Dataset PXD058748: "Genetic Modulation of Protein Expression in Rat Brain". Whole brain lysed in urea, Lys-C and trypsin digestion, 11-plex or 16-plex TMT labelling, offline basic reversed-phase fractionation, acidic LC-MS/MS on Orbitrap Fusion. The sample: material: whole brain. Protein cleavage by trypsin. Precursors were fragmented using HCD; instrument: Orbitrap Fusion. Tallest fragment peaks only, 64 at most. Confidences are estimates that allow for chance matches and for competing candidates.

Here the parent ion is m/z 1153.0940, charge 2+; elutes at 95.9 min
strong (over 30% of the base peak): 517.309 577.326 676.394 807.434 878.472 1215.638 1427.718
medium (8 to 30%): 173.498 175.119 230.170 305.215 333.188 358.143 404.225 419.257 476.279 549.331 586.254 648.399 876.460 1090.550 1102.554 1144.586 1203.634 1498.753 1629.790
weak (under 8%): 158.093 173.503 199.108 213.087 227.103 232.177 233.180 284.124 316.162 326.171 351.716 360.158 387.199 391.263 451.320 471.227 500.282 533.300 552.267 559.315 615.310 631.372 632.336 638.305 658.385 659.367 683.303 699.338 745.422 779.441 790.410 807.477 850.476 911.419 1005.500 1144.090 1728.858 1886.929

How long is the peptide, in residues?
Number of residues: 19.

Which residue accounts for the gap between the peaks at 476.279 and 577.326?
Gap 101.047: threonine (T), residue mass 101.048.

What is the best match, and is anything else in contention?
- (+304.21)-NGTVMAPDLPEMLDLAGTR (confidence 0.99)

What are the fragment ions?
m/z 158.093: y1-NH3
m/z 175.119: y1
m/z 199.108: internal-PE-CO
m/z 213.087: internal-PD
m/z 227.103: internal-PE
m/z 284.124: internal-APD
m/z 305.215: cleaved tag
m/z 316.162: y3-NH3
m/z 326.171: internal-PDL
m/z 333.188: y3
m/z 358.143: internal-PEM
m/z 360.158: internal-MLD
m/z 387.199: y4-NH3
m/z 391.263: a1
m/z 404.225: y4
m/z 419.257: b1
m/z 471.227: internal-LPEM
m/z 476.279: b2
m/z 500.282: y5-NH3
m/z 517.309: y5
m/z 549.331: a3
m/z 552.267: internal-PDLPE
m/z 559.315: b3-H2O
m/z 577.326: b3
m/z 586.254: internal-PEMLD
m/z 615.310: y6-NH3
m/z 632.336: y6
m/z 648.399: a4
m/z 658.385: b4-H2O
m/z 659.367: b4-NH3
m/z 676.394: b4
m/z 683.303: internal-PDLPEM
m/z 699.338: internal-PEMLDL
m/z 745.422: y7
m/z 779.441: a5
m/z 790.410: b5-NH3
m/z 807.434: b5
m/z 850.476: a6
m/z 876.460: y8
m/z 878.472: b6
m/z 1005.500: y9
m/z 1090.550: b8
m/z 1102.554: y10
m/z 1144.090: precursor-H2O++
m/z 1144.586: precursor-NH3++
m/z 1203.634: b9
m/z 1215.638: y11
m/z 1427.718: y13
m/z 1498.753: y14
m/z 1629.790: y15
m/z 1728.858: y16
m/z 1886.929: y18

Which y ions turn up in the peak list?
y1, y3, y4, y5, y6, y7, y8, y9, y10, y11, y13, y14, y15, y16 and y18.

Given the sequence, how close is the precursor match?
The error is -1.9 ppm relative to the theoretical m/z of 1153.0962.

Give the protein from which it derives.
Microtubule-associated protein 2 (Map2, P15146), residues 802 to 820.